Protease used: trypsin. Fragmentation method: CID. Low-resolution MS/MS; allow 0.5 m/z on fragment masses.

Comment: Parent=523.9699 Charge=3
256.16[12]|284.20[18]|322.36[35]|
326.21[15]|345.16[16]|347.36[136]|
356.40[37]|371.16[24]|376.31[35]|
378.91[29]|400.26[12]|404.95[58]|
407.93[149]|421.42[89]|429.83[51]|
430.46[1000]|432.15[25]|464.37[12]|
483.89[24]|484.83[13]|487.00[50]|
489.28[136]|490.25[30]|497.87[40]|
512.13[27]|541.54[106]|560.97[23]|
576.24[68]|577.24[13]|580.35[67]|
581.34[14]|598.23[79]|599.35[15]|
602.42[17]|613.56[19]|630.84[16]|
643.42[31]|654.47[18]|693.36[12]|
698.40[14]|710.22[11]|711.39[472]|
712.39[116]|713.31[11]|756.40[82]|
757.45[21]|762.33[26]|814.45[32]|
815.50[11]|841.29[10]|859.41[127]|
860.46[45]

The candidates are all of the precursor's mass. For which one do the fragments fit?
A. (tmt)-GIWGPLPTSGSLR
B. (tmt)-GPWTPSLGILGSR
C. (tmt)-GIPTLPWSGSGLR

Chosen: C ((tmt)-GIPTLPWSGSGLR). Matched b and y ions by option: 4 for A, 2 for B and 11 for C.

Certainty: 99%
Annotation:
* 432.15 = y4+
* 489.28 = y5+ +G
* 576.24 = y6+ +S
* 762.33 = y7+ +W
* 859.41 = y8+ +P
* 430.46 = y8++
* 598.23 = b4+
* 711.39 = b5+ +L
* 404.95 = b6++ +P
* 497.87 = b7++ +W
* 541.54 = b8++ +S
* 421.42 = y8-H2O++
* 580.35 = b4-H2O+
* 490.25 = y5+ isotope
* 577.24 = y6+ isotope
* 581.34 = b4-H2O+ isotope
* 599.35 = b4+ isotope
* 712.39 = b5+ isotope
* 860.46 = y8+ isotope